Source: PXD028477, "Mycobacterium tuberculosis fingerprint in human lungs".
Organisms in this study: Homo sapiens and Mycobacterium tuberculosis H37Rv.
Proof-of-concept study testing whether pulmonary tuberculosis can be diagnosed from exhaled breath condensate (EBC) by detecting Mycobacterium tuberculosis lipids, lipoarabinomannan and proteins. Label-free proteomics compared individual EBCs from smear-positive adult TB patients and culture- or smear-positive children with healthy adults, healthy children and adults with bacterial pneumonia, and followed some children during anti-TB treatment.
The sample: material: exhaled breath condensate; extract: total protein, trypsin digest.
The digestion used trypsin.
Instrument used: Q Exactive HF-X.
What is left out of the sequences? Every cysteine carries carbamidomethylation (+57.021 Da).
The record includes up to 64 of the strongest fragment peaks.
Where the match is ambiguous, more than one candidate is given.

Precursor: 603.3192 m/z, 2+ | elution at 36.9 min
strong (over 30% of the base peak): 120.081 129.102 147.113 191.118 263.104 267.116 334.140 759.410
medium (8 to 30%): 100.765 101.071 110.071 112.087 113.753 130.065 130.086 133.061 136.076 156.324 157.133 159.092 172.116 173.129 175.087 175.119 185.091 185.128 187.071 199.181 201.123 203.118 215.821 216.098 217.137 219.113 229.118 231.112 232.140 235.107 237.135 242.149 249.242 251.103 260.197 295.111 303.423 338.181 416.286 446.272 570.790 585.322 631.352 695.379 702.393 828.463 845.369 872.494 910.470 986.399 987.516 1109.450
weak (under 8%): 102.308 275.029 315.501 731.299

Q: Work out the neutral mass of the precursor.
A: 1204.624 Da = 2 × (m/z − 1.00728).

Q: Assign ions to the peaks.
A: y1 = 175.119, y4 = 446.272, y6 = 631.352, y7 = 702.393, y8 = 759.410, y9 = 872.494, y10 = 987.516, b2 = 219.113, b3 = 334.140, a2 = 191.118, internal LGA = 242.149, imm. Q = 101.071, imm. R-NH3 = 112.087, imm. F = 120.081

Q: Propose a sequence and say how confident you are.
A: AFDLGAGQGTIR (prob. 99%)

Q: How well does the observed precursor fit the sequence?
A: The mass error is +3.2 ppm, as the calculated m/z is 603.3173.